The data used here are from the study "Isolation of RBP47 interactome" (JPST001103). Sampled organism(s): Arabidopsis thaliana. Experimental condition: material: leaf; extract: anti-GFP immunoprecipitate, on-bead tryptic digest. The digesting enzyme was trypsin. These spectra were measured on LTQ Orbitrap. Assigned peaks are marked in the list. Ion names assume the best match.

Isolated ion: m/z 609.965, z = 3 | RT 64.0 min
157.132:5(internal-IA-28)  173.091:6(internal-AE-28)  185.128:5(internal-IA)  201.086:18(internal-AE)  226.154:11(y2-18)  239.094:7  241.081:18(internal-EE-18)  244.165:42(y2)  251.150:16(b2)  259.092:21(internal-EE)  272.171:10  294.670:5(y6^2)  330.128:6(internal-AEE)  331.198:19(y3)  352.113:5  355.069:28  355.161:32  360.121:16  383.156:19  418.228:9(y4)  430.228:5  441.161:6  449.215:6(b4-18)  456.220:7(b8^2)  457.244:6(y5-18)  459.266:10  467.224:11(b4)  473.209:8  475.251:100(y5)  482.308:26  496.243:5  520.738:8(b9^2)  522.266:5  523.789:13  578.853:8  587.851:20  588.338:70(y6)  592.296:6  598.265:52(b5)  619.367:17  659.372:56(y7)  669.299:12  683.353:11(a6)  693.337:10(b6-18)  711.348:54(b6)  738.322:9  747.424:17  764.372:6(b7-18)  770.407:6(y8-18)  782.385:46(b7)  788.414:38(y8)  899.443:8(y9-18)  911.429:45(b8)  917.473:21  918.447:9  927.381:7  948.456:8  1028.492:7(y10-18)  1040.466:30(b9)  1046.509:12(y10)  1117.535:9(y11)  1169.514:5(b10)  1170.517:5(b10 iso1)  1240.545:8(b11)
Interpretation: LHSEMIAEEEAIGSSPK [98%]
Molecular formula: C77H126N20O29S; Calculated monoisotopic mass: 1826.8720 Da; Share of listed intensity explained: 71%; Bond coverage: 13 of 16; From protein: SH3 domain-containing protein 1 (SH3P1, Q9C865); Residues: 250-266; Precursor neutral mass: 1826.873 Da